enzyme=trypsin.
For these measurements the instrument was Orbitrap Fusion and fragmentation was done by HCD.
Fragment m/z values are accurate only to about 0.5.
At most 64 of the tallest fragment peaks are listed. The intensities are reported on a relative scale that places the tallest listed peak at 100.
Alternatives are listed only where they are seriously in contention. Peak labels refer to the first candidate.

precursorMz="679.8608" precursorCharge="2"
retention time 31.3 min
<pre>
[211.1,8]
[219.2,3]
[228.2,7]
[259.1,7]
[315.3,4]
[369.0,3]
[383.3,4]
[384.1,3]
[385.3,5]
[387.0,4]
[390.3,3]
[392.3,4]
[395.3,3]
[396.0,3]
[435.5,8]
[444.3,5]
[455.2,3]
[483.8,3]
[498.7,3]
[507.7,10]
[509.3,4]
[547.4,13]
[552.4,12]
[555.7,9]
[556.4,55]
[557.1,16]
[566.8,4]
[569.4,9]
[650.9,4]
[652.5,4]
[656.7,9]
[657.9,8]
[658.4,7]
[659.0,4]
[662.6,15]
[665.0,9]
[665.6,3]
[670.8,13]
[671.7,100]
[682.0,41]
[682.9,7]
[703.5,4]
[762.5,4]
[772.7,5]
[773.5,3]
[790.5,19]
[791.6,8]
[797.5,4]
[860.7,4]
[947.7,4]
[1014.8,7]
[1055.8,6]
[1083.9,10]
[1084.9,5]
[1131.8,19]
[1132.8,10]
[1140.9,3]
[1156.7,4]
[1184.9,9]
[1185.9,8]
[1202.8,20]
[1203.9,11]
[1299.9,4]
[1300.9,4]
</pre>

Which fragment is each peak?
b6	556.4
y12	1202.8
y11	1131.8
b8	790.5
precursor-H2O++	670.8
y12 M+1	1203.9
b11	1083.9
y11 M+1	1132.8
y5	569.4
b12	1184.9
y6	656.7
b8 M+1	791.6
b2	228.2
a11	1055.8
b11 M+1	1084.9
b8-H2O	772.7
y9	947.7
y8	860.7
b7	703.5
b4-NH3	395.3

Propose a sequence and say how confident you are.
RAPSSGFSPPVTR
Certainty: 99%
Next best: none in contention

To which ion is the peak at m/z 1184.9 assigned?
m/z 1184.9 represents b12, namely the first 12 residues (RAPSSGFSPPVT), charge 1+.

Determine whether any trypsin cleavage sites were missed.
The sequence shows 1: after R1.

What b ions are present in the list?
b2, b6, b7, b8, b11 and b12.

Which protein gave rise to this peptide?
ATP-dependent RNA helicase DEAH11, chloroplastic (At4g01020, P0CE10), residues 67 to 79; number of other genes with the same peptide: 2.